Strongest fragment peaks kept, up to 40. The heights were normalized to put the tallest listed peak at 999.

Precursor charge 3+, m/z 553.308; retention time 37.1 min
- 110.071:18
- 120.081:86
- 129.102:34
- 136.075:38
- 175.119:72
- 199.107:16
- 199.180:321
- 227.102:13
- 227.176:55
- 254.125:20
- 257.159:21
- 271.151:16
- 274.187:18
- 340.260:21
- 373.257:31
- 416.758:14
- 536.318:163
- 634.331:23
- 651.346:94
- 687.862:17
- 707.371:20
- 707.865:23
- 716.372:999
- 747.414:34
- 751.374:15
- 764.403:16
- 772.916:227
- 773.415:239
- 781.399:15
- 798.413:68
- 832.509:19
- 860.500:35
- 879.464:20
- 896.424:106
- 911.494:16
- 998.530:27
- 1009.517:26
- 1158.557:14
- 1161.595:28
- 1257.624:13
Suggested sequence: LIGGRYSLFDYVVR
Certainty: 99%
Modifications: none
Theoretical neutral mass: 1656.8988 Da
Share of listed intensity explained: 88%
Species: Akkermansia muciniphila
Measured neutral mass: 1656.902 Da
Order taken from the database: G4-R5
Peak identities:
- 175.119: y(1)
- 274.187: y(2)
- 373.257: y(3)
- 536.318: y(4)
- 651.346: y(5)
- 798.413: y(6)
- 911.494: y(7)
- 998.530: y(8)
- 1161.595: y(9)
- 687.862: y(11)^2
- 716.372: y(12)^2
- 772.916: y(13)^2
- 227.176: b(2)
- 747.414: b(7)
- 860.500: b(8)
- 257.159: y(2)-17
- 707.371: y(12)-18^2
- 707.865: y(12)-17^2
- 764.403: y(13)-17^2
- 199.180: a(2)
- 832.509: a(8)
- 271.151: int. GGR
- 120.081: immonium F
- 136.075: immonium Y
- 773.415: y(13)^2 13C

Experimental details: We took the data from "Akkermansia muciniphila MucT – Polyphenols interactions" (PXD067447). The sample was sourced from Akkermansia muciniphila ATCC BAA-835. Recorded for this sample: strain: MucT (ATCC BAA-835); material: cells; medium: basal medium; treatment: vehicle control; time: 21 h. Digestion: trypsin. These are HCD spectra acquired on Orbitrap Exploris 480.